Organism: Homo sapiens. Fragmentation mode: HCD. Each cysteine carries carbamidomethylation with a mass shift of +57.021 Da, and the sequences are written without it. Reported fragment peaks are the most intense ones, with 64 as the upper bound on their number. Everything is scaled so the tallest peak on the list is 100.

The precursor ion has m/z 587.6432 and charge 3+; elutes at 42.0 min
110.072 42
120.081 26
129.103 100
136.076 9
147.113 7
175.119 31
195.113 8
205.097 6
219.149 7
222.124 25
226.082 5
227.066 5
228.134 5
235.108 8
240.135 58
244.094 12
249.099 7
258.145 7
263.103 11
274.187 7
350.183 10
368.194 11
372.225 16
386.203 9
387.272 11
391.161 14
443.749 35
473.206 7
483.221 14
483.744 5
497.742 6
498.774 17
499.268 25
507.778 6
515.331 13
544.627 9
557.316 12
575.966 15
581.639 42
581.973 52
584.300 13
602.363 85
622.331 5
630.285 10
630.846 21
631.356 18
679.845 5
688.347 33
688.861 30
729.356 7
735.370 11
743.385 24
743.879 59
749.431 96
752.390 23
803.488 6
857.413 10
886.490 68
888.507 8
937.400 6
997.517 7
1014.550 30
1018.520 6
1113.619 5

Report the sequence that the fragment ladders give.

The neutral mass is 1759.908 Da for the 3+ precursor at m/z 587.6432.

y series, C-terminal residue first, counted from water plus a proton (19.018):
y1 175.119: +156.101 = R
y2 274.187: +99.068 = V
y3 387.272: +113.085 = L/I
y4 515.331: +128.059 = Q
y5 602.363: +87.032 = S
y6 749.431: +147.068 = F
y7 886.490: +137.059 = H
y8 1014.550: +128.060 = Q
y9 1113.619: +99.069 = V
Gap between the last y ion and the whole peptide (MH+): 647.30 = an open gap

The b-ion series, read from the N-terminus, with a start of 1.007 (one proton):
b2 258.145: +257.138 = maybe E + K, or R + T; order not shown
b3 386.203: +128.058 = Q

Between the cleavages of b 386.203 and y 1113.619, by the precursor mass: 262.10 = maybe D + F, or M + M; order not shown

Sequence with mass gaps: [257.138]Q[262.10]VQHFSQLVR. L = Leu or Ile.

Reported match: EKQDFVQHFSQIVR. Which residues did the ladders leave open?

EK weighs 257.138, for the gap of 257.138.
DF weighs 262.095, for the gap of 262.10.
Whole peptide: calculated 1759.901 Da, measured 1759.908.

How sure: confident
Explained peaks:
110.07 → H immonium
120.08 → F immonium
175.12 → y1
228.13 → int(VQ)
235.11 → int(FS)
240.14 → b2-H2O
244.09 → int(QD)
258.15 → b2
263.10 → int(DF)
274.19 → y2
368.19 → b3-H2O
386.20 → b3
387.27 → y3
391.16 → int(QDF)
443.75 → y7 2+
483.22 → b4-H2O
497.74 → b8-H2O 2+
498.77 → y8-H2O 2+
499.27 → y8-NH3 2+
507.78 → y8 2+
515.33 → y4
544.63 → y13 3+
557.32 → y9 2+
581.64 → precursor-H2O 3+
581.97 → precursor-H2O 3+ isotope
602.36 → y5
622.33 → y10-NH3 2+
630.29 → b5-H2O
630.85 → y10 2+
679.85 → y11-NH3 2+
729.36 → b6-H2O
743.39 → y12-H2O 2+
743.88 → y12-NH3 2+
749.43 → y6
752.39 → y12 2+
857.41 → b7-H2O
886.49 → y7
997.52 → y8-NH3
1014.55 → y8
1113.62 → y9